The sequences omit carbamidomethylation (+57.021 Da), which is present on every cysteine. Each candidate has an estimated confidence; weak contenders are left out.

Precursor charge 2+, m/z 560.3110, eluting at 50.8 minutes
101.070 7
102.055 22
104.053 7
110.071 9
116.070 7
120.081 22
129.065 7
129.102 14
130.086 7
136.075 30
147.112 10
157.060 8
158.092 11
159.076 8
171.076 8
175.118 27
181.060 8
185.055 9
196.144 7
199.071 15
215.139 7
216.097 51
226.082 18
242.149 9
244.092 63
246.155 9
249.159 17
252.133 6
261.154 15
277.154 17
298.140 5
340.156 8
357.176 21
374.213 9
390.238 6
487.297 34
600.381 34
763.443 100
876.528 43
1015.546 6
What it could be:
  NEIYILQAR (0.99)
Mods: none
Theoretical neutral mass: 1118.6084 Da
Precursor mass error: -0.9 ppm
Protein match: Phosphoenolpyruvate synthase (HMPREF9195_01206, A0AA87NR05)
Measured neutral mass: 1118.607 Da
Ion assignments:
ion	m/z
imm Q	101.070
imm E	102.055
imm Y	136.075
y1-NH3	158.092
y1	175.118
a2	216.097
b2-H2O	226.082
internal-LQ	242.149
b2	244.092
y2	246.155
internal-IY-CO	249.159
internal-IY	277.154
b3	357.176
y3	374.213
internal-IYI	390.238
y4	487.297
y5	600.381
y6	763.443
y7	876.528

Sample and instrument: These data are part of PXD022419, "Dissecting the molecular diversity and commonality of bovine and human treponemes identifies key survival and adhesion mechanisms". Proteins were cut into peptides with trypsin. Data were collected on Q Exactive.